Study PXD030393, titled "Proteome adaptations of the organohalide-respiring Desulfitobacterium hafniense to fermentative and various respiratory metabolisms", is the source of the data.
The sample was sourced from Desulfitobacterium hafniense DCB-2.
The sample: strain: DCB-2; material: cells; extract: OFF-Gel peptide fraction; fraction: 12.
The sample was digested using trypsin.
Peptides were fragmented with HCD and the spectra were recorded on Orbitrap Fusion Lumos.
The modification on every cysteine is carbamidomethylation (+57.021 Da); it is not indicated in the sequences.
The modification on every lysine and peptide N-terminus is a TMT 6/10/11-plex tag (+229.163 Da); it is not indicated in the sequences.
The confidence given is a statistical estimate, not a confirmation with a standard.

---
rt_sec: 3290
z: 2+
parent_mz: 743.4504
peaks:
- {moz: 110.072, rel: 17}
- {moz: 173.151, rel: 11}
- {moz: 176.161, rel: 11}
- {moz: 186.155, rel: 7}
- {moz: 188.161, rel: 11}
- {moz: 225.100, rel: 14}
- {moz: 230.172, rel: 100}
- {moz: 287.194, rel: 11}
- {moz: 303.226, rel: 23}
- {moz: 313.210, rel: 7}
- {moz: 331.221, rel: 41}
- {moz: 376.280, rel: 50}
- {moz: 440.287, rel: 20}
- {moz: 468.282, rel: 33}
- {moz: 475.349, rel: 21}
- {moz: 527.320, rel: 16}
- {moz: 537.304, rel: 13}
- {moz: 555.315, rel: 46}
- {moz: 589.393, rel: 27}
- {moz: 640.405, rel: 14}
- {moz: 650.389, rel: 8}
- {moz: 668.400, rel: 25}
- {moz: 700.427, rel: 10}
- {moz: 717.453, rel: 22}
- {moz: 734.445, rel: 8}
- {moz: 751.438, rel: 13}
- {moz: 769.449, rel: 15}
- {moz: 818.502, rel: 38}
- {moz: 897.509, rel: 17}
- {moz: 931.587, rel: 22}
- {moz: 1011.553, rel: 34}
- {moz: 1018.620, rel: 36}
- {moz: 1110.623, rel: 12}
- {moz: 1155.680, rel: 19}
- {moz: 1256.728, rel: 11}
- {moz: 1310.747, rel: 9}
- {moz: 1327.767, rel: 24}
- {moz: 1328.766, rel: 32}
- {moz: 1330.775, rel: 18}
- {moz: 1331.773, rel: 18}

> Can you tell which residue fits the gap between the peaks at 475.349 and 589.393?
The observed gap, 114.044, agrees with the residue mass of asparagine (N), 114.043.

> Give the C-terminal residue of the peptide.
It is lysine (K).

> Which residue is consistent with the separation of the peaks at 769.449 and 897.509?
The spacing comes out at 128.060. That corresponds to glutamine (Q), residue mass 128.059.

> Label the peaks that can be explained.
[(376.28, "y1 +K"), (475.35, "y2 +V"), (589.39, "y3 +N"), (717.45, "y4 +Q"), (818.50, "y5 +T"), (931.59, "y6 +L"), (1018.62, "y7 +S"), (1155.68, "y8 +H"), (331.22, "b1 +T"), (468.28, "b2 +H"), (555.32, "b3 +S"), (668.40, "b4 +L"), (769.45, "b5 +T"), (897.51, "b6 +Q"), (1011.55, "b7 +N"), (1110.62, "b8 +V"), (700.43, "y4-17"), (537.30, "b3-18"), (650.39, "b4-18"), (751.44, "b5-18"), (303.23, "a1"), (440.29, "a2"), (527.32, "a3"), (640.41, "a4"), (734.45, "precursor-18^2+"), (225.10, "int. HS"), (110.07, "imm H"), (230.17, "tag ion")]

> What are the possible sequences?
1. THSLTQNVK - 99%

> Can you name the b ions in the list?
b1, b2, b3, b4, b5, b6, b7 and b8.

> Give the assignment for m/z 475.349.
m/z: 475.349 | Ion: y2 | Description: the last 2 residues (VK), charge 1+

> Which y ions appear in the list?
y1, y2, y3, y4, y5, y6, y7 and y8.